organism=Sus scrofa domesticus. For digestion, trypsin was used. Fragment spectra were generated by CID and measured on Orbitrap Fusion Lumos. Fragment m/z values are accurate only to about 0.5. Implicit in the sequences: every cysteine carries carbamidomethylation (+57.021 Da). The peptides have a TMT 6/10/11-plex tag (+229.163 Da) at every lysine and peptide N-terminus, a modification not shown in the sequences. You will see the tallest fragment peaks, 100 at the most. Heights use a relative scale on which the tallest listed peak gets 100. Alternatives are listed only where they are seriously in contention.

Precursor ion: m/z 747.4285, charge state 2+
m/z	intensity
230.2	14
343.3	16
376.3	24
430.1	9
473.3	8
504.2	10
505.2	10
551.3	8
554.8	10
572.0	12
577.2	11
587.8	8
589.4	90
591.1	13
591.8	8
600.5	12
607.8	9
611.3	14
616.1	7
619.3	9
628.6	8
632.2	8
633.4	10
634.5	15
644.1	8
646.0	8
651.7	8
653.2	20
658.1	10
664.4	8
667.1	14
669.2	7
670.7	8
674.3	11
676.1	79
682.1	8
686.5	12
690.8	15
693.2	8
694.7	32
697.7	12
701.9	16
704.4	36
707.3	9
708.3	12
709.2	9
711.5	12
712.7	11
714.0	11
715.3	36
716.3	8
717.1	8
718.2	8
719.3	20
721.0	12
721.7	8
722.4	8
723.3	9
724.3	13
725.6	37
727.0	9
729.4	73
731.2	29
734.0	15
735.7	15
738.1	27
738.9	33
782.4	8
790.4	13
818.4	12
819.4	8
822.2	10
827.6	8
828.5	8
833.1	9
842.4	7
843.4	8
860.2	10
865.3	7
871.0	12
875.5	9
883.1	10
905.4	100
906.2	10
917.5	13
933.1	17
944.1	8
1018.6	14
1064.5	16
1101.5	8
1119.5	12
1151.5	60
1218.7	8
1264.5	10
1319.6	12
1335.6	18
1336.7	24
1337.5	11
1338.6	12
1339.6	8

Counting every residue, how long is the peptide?
Residue count: 11.

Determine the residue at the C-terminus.
Arginine (R).

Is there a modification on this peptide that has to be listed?
No modification to report.

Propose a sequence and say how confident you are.
LSFVNDLTVTR - confident, 99%

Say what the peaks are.
343.3 b1 | 430.1 b2 | 577.2 b3 | 589.4 y5 | 676.1 b4 | 704.4 y6 | 790.4 b5 | 818.4 y7 | 819.4 y7 iso1 | 905.4 b6 | 917.5 y8 | 1018.6 b7 | 1064.5 y9 | 1101.5 b8-H2O | 1119.5 b8 | 1151.5 y10 | 1218.7 b9 | 1319.6 b10

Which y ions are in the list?
y5, y6, y7, y8, y9 and y10.